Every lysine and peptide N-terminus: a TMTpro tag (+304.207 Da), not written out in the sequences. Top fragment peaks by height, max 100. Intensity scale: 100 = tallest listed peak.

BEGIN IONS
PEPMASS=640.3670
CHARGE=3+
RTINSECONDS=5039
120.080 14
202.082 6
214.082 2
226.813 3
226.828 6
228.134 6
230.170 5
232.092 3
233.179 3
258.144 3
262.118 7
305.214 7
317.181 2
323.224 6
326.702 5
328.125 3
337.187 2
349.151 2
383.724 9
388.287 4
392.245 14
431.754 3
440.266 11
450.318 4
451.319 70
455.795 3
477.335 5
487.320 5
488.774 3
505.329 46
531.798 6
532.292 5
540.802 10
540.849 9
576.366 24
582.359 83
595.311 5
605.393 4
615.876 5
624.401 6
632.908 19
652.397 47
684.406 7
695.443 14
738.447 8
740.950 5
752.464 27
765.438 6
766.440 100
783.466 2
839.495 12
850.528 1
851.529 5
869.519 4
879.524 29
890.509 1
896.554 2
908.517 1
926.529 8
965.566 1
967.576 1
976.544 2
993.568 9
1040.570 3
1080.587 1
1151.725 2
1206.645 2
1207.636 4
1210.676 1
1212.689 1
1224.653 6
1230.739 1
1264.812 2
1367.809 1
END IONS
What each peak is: imm(F) = 120.080 | internal-NS = 202.082 | internal-SSG-H2O = 214.082 | internal-NL = 228.134 | internal-SSG = 232.092 | internal-SGL = 258.144 | internal-FN = 262.118 | tag ion = 305.214 | b1 = 392.245 | y1 = 451.319 | a2 = 477.335 | b2-H2O = 487.320 | b2 = 505.329 | y2 = 582.359 | a3 = 624.401 | b3 = 652.397 | y3 = 695.443 | a4 = 738.447 | y4 = 752.464 | b4 = 766.440 | y5 = 839.495 | a5 = 851.529 | b5 = 879.524 | y6-H2O = 908.517 | y6 = 926.529 | a6 = 965.566 | b6-NH3 = 976.544 | b6 = 993.568 | y7 = 1040.570 | b9-H2O = 1206.645 | b9-NH3 = 1207.636 | b9 = 1224.653
Candidate: SLFNLNSSGLMK
Confidence: 99%
Molecular formula: C73[13C]14H145N17[15N]4O24S; Matched intensity: 73%; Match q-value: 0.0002; Source protein: PNPLA domain-containing protein (Bd3882, Q6MGP2); Position in protein: 112-123; Measured neutral mass: 1918.079 Da; Residues the ladder does not order: none

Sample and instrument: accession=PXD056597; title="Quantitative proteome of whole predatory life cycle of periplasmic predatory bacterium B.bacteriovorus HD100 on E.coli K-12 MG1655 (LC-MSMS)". The sample was sourced from Bdellovibrio bacteriovorus HD100. Sample conditions: strain: HD100 and K-12 MG1655; material: cell pellet; genotype: wild type; medium: Ca/HEPES buffer. Proteins were proteolysed with trypsin. The instrument used was Orbitrap Fusion Lumos.